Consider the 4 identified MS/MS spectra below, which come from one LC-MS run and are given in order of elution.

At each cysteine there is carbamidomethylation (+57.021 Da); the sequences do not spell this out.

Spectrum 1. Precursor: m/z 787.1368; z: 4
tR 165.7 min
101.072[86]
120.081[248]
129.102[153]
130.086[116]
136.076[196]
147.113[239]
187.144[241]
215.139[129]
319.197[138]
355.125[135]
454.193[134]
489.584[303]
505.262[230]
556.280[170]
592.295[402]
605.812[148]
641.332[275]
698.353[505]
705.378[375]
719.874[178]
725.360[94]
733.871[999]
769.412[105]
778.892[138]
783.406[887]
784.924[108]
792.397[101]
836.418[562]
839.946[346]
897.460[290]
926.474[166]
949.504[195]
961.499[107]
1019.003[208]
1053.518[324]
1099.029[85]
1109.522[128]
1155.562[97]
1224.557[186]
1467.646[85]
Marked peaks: {"147.113": "y1", "319.197": "y3", "505.262": "y5", "592.295": "y6", "705.378": "y7", "836.418": "y8", "949.504": "y9", "1224.557": "y11", "1467.646": "y14", "556.280": "b10^2", "605.812": "b11^2", "641.332": "b12^2", "698.353": "b13^2", "733.871": "b14^2", "489.584": "b14^3", "783.406": "b15^2", "839.946": "b16^2", "897.460": "b17^2", "961.499": "b19^2", "1019.003": "b20^2", "1155.562": "b22^2", "129.102": "y1-H2O", "130.086": "y1-NH3", "725.360": "b14-NH3^2"}
Best candidate: PRPTRAETSDVANAVLDGADCIMLSGETAK
P(correct): 0.99

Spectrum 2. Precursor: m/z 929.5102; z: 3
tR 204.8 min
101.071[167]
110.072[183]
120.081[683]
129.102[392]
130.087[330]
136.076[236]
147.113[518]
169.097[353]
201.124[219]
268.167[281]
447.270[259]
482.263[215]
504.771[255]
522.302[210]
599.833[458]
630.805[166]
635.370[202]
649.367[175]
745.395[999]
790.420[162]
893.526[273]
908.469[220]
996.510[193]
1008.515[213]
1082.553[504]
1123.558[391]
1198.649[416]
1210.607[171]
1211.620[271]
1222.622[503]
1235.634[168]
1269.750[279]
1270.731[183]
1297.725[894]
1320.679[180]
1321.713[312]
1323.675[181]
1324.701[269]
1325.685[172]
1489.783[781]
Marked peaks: {"147.113": "y1", "790.420": "y7", "1008.515": "y9", "504.771": "y9^2", "1123.558": "y10", "1222.622": "y11", "1321.713": "y12", "1489.783": "y14", "745.395": "y14^2", "169.097": "b2", "893.526": "b8", "447.270": "b8^2", "1198.649": "b11", "599.833": "b11^2", "1297.725": "b12", "649.367": "b12^2", "1235.634": "b23^2", "1320.679": "b25^2", "129.102": "y1-H2O", "130.087": "y1-NH3", "996.510": "y19-NH3^2", "268.167": "int VPA", "482.263": "int PAVVD", "101.071": "imm(Q)", "120.081": "imm(F)"}
Best candidate: PARVILQDFTGVPAVVDFAAMRDAVK
P(correct): 0.90

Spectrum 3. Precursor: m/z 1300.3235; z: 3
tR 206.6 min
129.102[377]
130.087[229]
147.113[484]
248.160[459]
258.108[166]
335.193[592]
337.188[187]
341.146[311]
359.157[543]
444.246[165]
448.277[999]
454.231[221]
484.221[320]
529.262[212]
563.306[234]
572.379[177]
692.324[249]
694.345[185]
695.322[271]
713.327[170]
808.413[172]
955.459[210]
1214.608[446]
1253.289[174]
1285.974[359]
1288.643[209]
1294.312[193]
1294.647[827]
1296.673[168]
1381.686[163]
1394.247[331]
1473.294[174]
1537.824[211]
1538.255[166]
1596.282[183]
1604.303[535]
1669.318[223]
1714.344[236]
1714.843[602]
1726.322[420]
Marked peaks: {"147.113": "y1", "248.160": "y2", "335.193": "y3", "448.277": "y4", "563.306": "y5", "694.345": "y6", "258.108": "b3", "359.157": "b4", "529.262": "b6", "692.324": "b7", "129.102": "y1-H2O", "130.087": "y1-NH3", "341.146": "b4-H2O", "454.231": "b5-H2O", "1538.255": "b30-NH3^2", "1294.312": "p-H2O^3", "1294.647": "p-NH3^3"}
Best candidate: AADTIGYPVMIRSAYALGGLGSGICPNRETLMDLSTK
P(correct): 0.90

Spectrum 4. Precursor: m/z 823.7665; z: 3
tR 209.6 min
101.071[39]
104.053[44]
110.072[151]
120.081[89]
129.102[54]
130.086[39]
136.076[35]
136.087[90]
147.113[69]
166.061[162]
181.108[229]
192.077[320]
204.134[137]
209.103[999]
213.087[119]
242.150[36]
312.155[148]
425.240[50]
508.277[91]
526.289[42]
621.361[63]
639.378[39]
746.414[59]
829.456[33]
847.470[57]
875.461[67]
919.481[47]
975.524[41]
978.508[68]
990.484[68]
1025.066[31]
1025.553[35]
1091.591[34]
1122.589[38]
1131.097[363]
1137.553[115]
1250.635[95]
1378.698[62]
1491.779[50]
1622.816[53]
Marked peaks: {"147.113": "y1", "204.134": "y2", "746.414": "y7", "875.461": "y8", "990.484": "y9", "1137.553": "y10", "1250.635": "y11", "1378.698": "y12", "1491.779": "y13", "1622.816": "y14", "975.524": "y17^2", "1025.066": "y18^2", "1131.097": "y20^2", "209.103": "b2", "847.470": "b8", "978.508": "b9", "1091.591": "b10", "1025.553": "b18^2", "129.102": "y1-H2O", "130.086": "y1-NH3", "1122.589": "y20-NH3^2", "829.456": "b8-H2O", "181.108": "a2", "213.087": "int PD", "242.150": "int LQ", "312.155": "int PDV", "425.240": "int PDVL", "526.289": "int PDVLT", "101.071": "imm(Q)", "104.053": "imm(M)", "110.072": "imm(H)", "120.081": "imm(F)"}
Best candidate: AHPDVLTIMLQLFDEGRLTDGK
P(correct): 0.99

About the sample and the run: In terms of species, the sample is from Homo sapiens. Conditions of this sample: method: Q Exactive, LC-MS/MS. Proteolysis was carried out with trypsin. For these spectra the fragmentation method was HCD.